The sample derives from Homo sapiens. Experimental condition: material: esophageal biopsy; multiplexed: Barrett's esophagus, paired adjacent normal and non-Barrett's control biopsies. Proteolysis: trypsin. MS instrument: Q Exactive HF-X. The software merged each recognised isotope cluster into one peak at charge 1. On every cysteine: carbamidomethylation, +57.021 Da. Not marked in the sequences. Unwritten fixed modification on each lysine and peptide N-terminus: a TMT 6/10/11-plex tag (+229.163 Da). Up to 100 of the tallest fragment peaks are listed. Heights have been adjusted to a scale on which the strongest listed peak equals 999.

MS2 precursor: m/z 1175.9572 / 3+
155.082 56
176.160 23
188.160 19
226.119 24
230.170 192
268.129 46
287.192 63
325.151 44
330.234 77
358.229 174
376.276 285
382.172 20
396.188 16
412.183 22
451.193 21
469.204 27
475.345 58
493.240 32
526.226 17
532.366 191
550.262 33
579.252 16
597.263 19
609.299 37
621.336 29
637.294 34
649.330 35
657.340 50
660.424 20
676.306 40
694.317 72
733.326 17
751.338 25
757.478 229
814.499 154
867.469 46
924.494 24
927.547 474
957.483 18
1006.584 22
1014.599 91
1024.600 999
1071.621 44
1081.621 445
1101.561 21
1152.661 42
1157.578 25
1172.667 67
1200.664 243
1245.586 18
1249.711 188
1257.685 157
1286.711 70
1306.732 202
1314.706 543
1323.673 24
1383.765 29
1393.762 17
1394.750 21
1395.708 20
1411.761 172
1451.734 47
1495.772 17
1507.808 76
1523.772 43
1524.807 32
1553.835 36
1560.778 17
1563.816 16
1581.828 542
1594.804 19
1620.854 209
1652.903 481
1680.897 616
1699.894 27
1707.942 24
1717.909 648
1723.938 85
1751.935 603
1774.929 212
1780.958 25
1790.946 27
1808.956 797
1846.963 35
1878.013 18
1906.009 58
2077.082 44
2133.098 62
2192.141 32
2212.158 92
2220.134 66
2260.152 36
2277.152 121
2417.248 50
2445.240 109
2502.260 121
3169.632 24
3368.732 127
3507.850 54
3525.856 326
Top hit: GAP(ox)GEKGEGGPP(ox)GVAGPP(ox)GGSGPAGPP(ox)GPQGVK, 70%
Measured neutral mass: 3524.850 Da
Peak assignments:
int(GP): 155.08
int(PQ): 226.12
cleaved tag: 230.17
int(GPP(ox)): 268.13
b1: 287.19
int(GGPP(ox)): 325.15
a2: 330.23
b2: 358.23
y1: 376.28
int(P(ox)GPQ): 396.19
int(PP(ox)GGS): 412.18
int(PP(ox)GGSG): 469.20
y2: 475.35
int(PP(ox)GPQ): 493.24
y3: 532.37
int(PP(ox)GPQG): 550.26
b5: 657.34
y4: 660.42
y5: 757.48
y6: 814.50
b15-H2O++: 867.47
y7: 927.55
b6: 1014.60
y8: 1024.60
b7: 1071.62
y9: 1081.62
b21-H2O++: 1101.56
y10: 1152.66
a8: 1172.67
b8: 1200.66
y11: 1249.71
b9: 1257.69
a10: 1286.71
y12: 1306.73
b10: 1314.71
a11: 1383.77
y13: 1393.76
b11: 1411.76
y15: 1507.81
b12: 1524.81
a13: 1553.84
b13-H2O: 1563.82
b13: 1581.83
y16: 1620.85
a14: 1652.90
b14: 1680.90
y17-H2O: 1699.89
y17: 1717.91
a15: 1723.94
b15: 1751.94
y18: 1774.93
a16: 1780.96
b16-H2O: 1790.95
b16: 1808.96
a17: 1878.01
b17: 1906.01
b20: 2133.10
a21: 2192.14
y23: 2212.16
b21: 2220.13
b22: 2277.15
a24: 2417.25
b24: 2445.24
b25: 2502.26
precursor: 3525.86